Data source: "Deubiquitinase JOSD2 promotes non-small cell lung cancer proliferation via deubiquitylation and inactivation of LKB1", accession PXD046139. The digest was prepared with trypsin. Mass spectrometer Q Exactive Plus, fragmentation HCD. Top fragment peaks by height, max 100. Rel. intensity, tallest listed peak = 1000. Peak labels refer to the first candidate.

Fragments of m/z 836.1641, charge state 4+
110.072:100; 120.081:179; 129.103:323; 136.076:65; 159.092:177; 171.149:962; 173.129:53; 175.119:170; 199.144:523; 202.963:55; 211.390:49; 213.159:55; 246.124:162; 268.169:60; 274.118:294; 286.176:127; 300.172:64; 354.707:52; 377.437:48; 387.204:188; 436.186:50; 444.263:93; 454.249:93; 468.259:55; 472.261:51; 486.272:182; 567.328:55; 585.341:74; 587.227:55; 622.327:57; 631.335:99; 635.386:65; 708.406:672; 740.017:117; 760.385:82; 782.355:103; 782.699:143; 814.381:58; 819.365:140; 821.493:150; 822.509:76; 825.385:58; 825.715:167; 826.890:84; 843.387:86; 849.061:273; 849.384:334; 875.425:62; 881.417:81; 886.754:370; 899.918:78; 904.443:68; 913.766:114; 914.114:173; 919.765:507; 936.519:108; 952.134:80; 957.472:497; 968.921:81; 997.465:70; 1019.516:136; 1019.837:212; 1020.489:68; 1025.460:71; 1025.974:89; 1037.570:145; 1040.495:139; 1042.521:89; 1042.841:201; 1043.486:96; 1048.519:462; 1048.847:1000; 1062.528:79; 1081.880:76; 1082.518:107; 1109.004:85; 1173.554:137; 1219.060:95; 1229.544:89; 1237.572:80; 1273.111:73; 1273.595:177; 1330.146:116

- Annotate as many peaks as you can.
  175.12: y1+ +R
708.41: y6+
354.71: y6++
821.49: y7+ +L
936.52: y8+ +D
1037.57: y9+ +T
631.34: y11++ +SH
875.43: y16++
1040.50: y20++
1109.00: y21++ +H
782.36: y23+++ +GA
1237.57: y24++ +E
825.39: y24+++
849.06: y25+++ +A
886.75: y26+++ +L
919.77: y27+++ +V
957.47: y28+++ +L
1048.52: y30+++ +SW
199.14: b2+ +VV
286.18: b3+ +S
472.26: b4+ +W
585.34: b5+ +L
904.44: b18++
622.33: y11-H2O++
268.17: b3-H2O+
454.25: b4-H2O+
567.33: b5-H2O+
171.15: a2+
444.26: a4+
213.16: LV internal
246.12: SW-CO internal
274.12: SW internal
300.17: WL internal
387.20: SWL internal
486.27: VSWL internal
110.07: Imm-H
159.09: Imm-W
825.72: y24+++ iso1
1048.85: y30+++ iso1

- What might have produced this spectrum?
  VVSWLVLAEGAHSDAGSQGTDSHTDLPPPLER
Conf.: 0.99
Other contenders: none found